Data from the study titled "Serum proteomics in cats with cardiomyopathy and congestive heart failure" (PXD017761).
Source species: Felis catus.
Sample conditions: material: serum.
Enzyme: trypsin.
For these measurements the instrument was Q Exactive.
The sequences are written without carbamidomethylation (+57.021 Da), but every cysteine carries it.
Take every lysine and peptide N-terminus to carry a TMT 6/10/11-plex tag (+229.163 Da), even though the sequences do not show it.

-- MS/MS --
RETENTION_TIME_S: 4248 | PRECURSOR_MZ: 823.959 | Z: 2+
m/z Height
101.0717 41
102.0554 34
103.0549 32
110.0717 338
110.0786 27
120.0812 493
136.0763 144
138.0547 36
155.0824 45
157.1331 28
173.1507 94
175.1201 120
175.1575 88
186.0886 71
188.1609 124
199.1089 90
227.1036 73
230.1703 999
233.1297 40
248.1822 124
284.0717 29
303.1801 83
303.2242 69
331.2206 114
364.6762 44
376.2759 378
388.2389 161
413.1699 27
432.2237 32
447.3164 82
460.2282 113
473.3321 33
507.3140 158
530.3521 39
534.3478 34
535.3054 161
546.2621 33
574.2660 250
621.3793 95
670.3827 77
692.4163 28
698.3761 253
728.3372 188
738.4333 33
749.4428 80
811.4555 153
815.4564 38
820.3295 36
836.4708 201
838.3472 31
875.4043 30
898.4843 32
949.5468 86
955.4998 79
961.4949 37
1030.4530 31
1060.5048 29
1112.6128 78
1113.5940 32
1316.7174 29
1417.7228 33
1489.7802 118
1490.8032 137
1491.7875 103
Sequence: TGFYLSGASSAK
Confidence: 99%
Mods: only the fixed ones; Molecular formula: C69[13C]8H121N15[15N]2O22; Calculated mass: 1645.9081 Da; Bonds covered: 11 of 11; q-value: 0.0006; Source protein: Beta-2-glycoprotein 1 (APOH, A0ABI7X0V5); Location: 112-123; Protein's organism: Felis catus; Measured neutral mass: 1645.903 Da; Peptide ends: one end was not made by the enzyme; Residues whose order the peaks leave open: none
Fragment annotation: 120.08 imm F, 136.08 imm Y, 230.17 intact tag, 303.22 a1+, 331.22 b1+, 376.28 y1+, 388.24 b2+, 447.32 y2+, 507.31 a3+, 534.35 y3+, 535.31 b3+, 621.38 y4+, 670.38 a4+, 692.42 y5+, 698.38 b4+, 749.44 y6+, 811.46 b5+, 815.46 p-NH3++, 836.47 y7+, 898.48 b6+, 949.55 y8+, 955.50 b7+, 1112.61 y9+, 1113.59 b9+, 1316.72 y11+